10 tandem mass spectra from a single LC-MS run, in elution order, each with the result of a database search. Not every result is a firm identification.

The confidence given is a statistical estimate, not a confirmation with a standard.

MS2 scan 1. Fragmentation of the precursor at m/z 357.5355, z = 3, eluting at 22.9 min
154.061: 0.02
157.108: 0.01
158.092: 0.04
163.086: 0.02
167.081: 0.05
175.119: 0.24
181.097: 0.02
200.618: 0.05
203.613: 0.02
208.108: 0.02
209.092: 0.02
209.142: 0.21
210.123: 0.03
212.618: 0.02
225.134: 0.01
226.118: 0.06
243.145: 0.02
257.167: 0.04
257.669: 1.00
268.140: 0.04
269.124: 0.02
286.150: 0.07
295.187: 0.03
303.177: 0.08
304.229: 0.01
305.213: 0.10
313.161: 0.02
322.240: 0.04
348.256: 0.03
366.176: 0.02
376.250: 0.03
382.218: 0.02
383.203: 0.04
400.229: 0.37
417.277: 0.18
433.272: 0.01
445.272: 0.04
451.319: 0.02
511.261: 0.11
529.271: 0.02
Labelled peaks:
mz,ion
175.119,y1+
303.177,y2+
400.229,y3+
200.618,y3++
529.271,y4+
376.250,b1+
445.272,b2+
157.108,y1-H2O+
158.092,y1-NH3+
286.150,y2-NH3+
382.218,y3-H2O+
383.203,y3-NH3+
511.261,y4-H2O+
348.256,a1+
417.277,a2+
167.081,internal S[-18.0106]P
226.118,internal PQ
305.213,tag ion
Peptide matches:
  [+304.2071]-AS[-18.0106]PEPQR (good)
Mass error: +0.5 ppm | Cleavages seen: 6 of 6 | Protein's organism: Homo sapiens

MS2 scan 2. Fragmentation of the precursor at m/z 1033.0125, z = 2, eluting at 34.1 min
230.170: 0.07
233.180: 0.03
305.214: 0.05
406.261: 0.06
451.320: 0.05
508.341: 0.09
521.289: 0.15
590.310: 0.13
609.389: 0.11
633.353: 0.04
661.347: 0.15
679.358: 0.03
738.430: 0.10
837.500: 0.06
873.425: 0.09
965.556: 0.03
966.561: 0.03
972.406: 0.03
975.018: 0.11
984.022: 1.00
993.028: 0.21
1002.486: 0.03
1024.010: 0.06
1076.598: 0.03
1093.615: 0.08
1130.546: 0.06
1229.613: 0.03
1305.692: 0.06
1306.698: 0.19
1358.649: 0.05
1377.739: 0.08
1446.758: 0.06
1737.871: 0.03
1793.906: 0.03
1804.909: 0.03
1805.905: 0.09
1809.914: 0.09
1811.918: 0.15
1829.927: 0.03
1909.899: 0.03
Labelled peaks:
mz,ion
451.320,y1+
508.341,y2+
609.389,y3+
738.430,y4+
837.500,y5+
965.556,y6+
1093.615,y7+
1305.692,y9+
406.261,b1+
521.289,b2+
1076.598,y7-NH3+
590.310,b3-H3PO4+
661.347,b4-H3PO4+
873.425,b6-H3PO4+
305.214,tag ion
966.561,y6+ isotope
1306.698,y9+ isotope
Peptide matches:
  [+304.2071]-TDS[+79.9663]APDQQVETGK[+304.2071] picked at isotope +1 (firm)
Cleavages seen: 10 of 12 | Protein's organism: Homo sapiens

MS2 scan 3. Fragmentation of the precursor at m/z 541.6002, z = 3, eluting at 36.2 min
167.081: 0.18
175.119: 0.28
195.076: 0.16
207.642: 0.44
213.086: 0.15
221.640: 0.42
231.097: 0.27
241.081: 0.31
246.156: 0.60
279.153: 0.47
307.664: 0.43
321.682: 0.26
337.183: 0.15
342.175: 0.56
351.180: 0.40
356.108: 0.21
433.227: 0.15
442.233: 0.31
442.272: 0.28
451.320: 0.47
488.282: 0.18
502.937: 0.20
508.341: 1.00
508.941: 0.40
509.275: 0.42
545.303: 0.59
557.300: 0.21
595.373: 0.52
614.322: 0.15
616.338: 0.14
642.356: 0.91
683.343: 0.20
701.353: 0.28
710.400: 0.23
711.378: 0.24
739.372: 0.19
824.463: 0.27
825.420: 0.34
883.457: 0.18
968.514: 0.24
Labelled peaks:
mz,ion
175.119,y1+
246.156,y2+
488.282,y4+
545.303,y5+
642.356,y6+
321.682,y6++
442.272,b1+
221.640,b1++
557.300,b2+
279.153,b2++
614.322,b3+
307.664,b3++
711.378,y7-H2O+
824.463,y8-H2O+
968.514,y10-H3PO4+
683.343,b4-H3PO4+
342.175,b4-H3PO4++
883.457,b6-H3PO4+
442.233,b6-H3PO4++
508.941,precursor-H3PO4+++
509.275,precursor-H3PO4+++ isotope
Peptide matches:
  [+304.2071]-HN[+0.9840]GS[+79.9663]LSPGLEAR (tentative)

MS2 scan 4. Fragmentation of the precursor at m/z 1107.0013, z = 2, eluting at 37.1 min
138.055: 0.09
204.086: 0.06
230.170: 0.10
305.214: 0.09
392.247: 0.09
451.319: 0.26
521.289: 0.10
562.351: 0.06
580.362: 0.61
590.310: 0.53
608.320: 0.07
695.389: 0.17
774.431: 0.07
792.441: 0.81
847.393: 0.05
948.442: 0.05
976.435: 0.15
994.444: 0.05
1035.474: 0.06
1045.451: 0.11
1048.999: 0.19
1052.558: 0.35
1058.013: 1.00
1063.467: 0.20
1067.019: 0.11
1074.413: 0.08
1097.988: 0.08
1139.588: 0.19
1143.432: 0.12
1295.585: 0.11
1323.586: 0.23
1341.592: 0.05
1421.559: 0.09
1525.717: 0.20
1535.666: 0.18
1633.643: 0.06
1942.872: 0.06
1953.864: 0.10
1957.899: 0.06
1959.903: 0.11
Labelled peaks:
mz,ion
451.319,y1+
580.362,y2+
695.389,y3+
792.441,y4+
1052.558,y6+
392.247,b1+
521.289,b2+
608.320,b3+
994.444,b6+
1421.559,b9+
1633.643,b11+
562.351,y2-H2O+
774.431,y4-H2O+
590.310,b3-H2O+
847.393,b5-H2O+
976.435,b6-H2O+
1063.467,b7-H3PO4+
1143.432,b7-H2O+
1323.586,b9-H3PO4+
1535.666,b11-H3PO4+
1058.013,precursor-H3PO4++
1097.988,precursor-H2O++
305.214,tag ion
Peptide matches:
  [+304.2071]-SESPC[+57.0215]ES[+79.9663]PYPN[+0.9840]EK[+304.2071] (good)
Mass error: -0.5 ppm | Cleavages seen: 9 of 12 | Protein's organism: Homo sapiens

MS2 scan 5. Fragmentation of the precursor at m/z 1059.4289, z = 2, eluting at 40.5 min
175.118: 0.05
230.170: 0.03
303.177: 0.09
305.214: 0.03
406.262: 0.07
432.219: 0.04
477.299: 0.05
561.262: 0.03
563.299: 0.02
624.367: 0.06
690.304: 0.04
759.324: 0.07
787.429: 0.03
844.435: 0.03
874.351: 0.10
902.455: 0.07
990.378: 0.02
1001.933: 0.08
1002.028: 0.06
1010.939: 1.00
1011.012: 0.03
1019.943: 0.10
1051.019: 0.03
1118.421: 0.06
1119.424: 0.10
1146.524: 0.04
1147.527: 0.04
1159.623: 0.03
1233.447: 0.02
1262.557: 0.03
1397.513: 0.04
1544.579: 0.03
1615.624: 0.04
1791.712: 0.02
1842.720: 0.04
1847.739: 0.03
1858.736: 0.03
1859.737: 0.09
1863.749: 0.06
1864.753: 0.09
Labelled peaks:
mz,ion
175.118,y1+
303.177,y2+
432.219,y3+
561.262,y4+
690.304,y5+
406.262,b1+
477.299,b2+
624.367,b3+
787.429,b4+
759.324,y6-H3PO4+
874.351,y7-H3PO4+
1118.421,y9-H3PO4+
305.214,tag ion
1119.424,y9-H3PO4+ isotope
Peptide matches:
  [+304.2071]-TAFYNEDDS[+79.9663]EEEQR picked at isotope +1 (good)
Cleavages seen: 9 of 13 | Protein's organism: Homo sapiens

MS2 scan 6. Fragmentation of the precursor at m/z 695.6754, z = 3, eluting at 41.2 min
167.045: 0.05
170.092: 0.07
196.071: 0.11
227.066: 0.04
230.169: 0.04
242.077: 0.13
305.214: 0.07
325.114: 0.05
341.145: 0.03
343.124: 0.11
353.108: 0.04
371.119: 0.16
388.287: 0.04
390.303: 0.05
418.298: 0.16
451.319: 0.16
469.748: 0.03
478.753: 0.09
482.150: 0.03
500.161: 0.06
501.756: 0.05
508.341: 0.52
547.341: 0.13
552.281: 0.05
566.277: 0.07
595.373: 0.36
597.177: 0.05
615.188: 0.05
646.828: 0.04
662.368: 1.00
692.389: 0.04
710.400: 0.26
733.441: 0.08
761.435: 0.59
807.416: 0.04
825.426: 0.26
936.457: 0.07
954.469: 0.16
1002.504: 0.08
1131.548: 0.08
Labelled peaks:
mz,ion
451.319,y1+
508.341,y2+
595.373,y3+
710.400,y4+
825.426,y5+
954.469,y6+
418.298,b1+
547.341,b2+
662.368,b3+
761.435,b4+
1002.504,b7+
1131.548,b8+
692.389,y4-H2O+
807.416,y5-H2O+
936.457,y6-H2O+
390.303,a1+
733.441,a4+
242.077,internal GS[-18.0106]D
341.145,internal DVGS[-18.0106]
371.119,internal GS[-18.0106]DE
305.214,tag ion
Peptide matches:
  [+304.2071]-IEDVGS[-18.0106]DEEDDSGK[+304.2071] (good)
Mass error: +0.0 ppm | Cleavages seen: 11 of 13

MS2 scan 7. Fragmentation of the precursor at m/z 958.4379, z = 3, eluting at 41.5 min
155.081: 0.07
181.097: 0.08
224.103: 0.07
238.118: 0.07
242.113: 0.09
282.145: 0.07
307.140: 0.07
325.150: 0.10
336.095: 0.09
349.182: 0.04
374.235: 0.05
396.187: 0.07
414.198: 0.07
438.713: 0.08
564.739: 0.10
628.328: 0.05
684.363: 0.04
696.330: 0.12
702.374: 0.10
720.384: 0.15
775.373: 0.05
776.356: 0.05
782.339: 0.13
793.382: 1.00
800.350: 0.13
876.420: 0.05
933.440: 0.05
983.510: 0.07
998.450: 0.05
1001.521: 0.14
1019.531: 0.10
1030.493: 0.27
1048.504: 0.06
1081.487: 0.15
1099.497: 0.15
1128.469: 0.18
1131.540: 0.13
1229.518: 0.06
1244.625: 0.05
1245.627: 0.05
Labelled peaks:
mz,ion
349.182,y3+
696.330,y6+
793.382,y7+
1128.469,y10+
564.739,y10++
1229.518,y11+
775.373,y7-H2O+
776.356,y7-NH3+
876.420,y8-H3PO4+
438.713,y8-H3PO4++
933.440,y9-H3PO4+
1030.493,y10-H3PO4+
1131.540,y11-H3PO4+
1244.625,y12-H3PO4+
720.384,b5-H3PO4+
800.350,b5-H2O+
998.450,b7-H2O+
1019.531,b8-H3PO4+
1099.497,b8-H2O+
155.081,internal PG
224.103,internal PGS-H2O
242.113,internal PGS
282.145,internal PPS
336.095,internal PGT[+79.9663]
414.198,internal PGSTA
1245.627,y12-H3PO4+ isotope
Peptide matches:
  [+304.2071]-S[+79.9663]GTSTPTTPGSTAITPGT[+79.9663]PPSYSSR picked at isotope +1 (tentative)
  [+304.2071]-SGTST[+79.9663]PTTPGSTAITPGT[+79.9663]PPSYSSR picked at isotope +1 (speculative)
  [+304.2071]-SGT[+79.9663]STPTTPGSTAITPGT[+79.9663]PPSYSSR picked at isotope +1 (speculative)
  [+304.2071]-SGTS[+79.9663]TPTTPGSTAITPGT[+79.9663]PPSYSSR picked at isotope +1 (speculative)
These differ only in where the modification sits.
Protein's organism: Homo sapiens

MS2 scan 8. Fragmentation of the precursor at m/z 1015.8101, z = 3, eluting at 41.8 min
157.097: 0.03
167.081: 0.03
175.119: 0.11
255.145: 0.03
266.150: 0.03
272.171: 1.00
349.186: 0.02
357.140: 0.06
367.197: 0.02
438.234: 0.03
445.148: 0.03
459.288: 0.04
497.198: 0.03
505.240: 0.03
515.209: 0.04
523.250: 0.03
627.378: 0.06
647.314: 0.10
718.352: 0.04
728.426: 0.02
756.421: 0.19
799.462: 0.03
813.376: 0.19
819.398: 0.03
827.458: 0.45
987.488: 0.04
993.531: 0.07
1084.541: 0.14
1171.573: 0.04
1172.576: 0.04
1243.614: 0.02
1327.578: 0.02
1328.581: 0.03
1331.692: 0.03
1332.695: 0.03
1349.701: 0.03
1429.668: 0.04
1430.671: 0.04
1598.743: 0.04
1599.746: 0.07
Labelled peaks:
mz,ion
175.119,y1+
272.171,y2+
647.314,y5+
718.352,y6+
819.398,y7+
987.488,y9+
1084.541,y10+
1171.573,y11+
1598.743,y16+
459.288,b2+
627.378,b4+
756.421,b5+
827.458,b6+
255.145,y2-NH3+
993.531,b8-H3PO4+
1349.701,b12-H3PO4+
1429.668,b12-H2O+
728.426,a5+
799.462,a6+
266.150,internal PPA
357.140,internal PSGD
367.197,internal PPAT
438.234,internal PPATA
515.209,internal PSGDAS
1172.576,y11+ isotope
1430.671,b12-H2O+ isotope
1599.746,y16+ isotope
Peptide matches:
  [+304.2071]-PGPAEAPS[+79.9663]PTASPSGDASPPATAPYDPR (fair)
  [+304.2071]-PGPAEAPSPTAS[+79.9663]PSGDASPPATAPYDPR (speculative)
These differ only in where the modification sits.
Protein's organism: Homo sapiens

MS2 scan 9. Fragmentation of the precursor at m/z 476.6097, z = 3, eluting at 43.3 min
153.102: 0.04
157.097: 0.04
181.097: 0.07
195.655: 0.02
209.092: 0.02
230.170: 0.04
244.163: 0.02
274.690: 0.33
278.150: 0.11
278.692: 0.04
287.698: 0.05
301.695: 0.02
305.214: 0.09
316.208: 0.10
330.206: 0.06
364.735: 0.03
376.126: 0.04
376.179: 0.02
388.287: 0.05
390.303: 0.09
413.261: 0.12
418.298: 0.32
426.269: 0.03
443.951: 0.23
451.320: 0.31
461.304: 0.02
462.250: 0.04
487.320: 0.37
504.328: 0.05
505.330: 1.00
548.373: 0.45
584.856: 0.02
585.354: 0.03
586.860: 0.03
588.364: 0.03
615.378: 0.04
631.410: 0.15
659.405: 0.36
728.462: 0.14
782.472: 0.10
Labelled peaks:
mz,ion
451.320,y1+
548.373,y2+
274.690,y2++
418.298,b1+
505.330,b2+
487.320,b2-H2O+
390.303,a1+
305.214,tag ion
Peptide matches:
  [+304.2071]-ISMQDPK[+304.2071] picked at isotope +1 (fair)
  [+304.2071]-ISMQ[+0.9840]DPK[+304.2071] (speculative)
The extra dalton could be deamidation or an isotope peak.

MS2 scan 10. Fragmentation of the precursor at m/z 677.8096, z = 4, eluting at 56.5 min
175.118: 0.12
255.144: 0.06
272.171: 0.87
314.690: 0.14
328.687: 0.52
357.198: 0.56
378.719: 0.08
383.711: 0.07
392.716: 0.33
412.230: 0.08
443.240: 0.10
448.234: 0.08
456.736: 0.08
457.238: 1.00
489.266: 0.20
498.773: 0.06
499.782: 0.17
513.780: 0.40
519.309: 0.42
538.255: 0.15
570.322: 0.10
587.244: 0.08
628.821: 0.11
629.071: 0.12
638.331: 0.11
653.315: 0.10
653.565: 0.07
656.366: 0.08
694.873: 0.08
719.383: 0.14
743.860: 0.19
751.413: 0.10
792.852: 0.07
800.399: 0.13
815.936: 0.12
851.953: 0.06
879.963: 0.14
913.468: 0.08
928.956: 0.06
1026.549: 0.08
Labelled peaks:
mz,ion
175.118,y1+
272.171,y2+
587.244,y10++
519.309,b2+
656.366,b3+
328.687,b3++
357.198,b4++
392.716,b5++
913.468,b6+
457.238,b6++
1026.549,b7+
513.780,b7++
570.322,b8++
255.144,y2-NH3+
412.230,y4-H3PO4+
538.255,y10-H3PO4++
792.852,y14-H3PO4++
383.711,b5-H2O++
448.234,b6-H2O++
719.383,b11-H3PO4++
653.315,precursor-H3PO4++++
653.565,precursor-H3PO4++++ isotope
Peptide matches:
  [+304.2071]-VDHGAEIITQS[+79.9663]PGRS[+79.9663]SVAS[+79.9663]PR (tentative)
  [+304.2071]-VDHGAEIITQS[+79.9663]PGRSS[+79.9663]VAS[+79.9663]PR (tentative)
  [+304.2071]-VDHGAEIIT[+79.9663]QSPGRS[+79.9663]SVAS[+79.9663]PR (speculative)
These differ only in where the modification sits.
Protein's organism: Homo sapiens

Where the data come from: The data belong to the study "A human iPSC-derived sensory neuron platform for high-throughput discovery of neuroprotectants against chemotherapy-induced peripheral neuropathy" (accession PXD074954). The sample was sourced from Homo sapiens. Recorded for this sample: run type: fraction series; extract: Fe-NTA phosphopeptide enrichment; fraction: 7. Proteins were proteolysed with trypsin. Fragmentation: HCD; instrument: Orbitrap Ascend.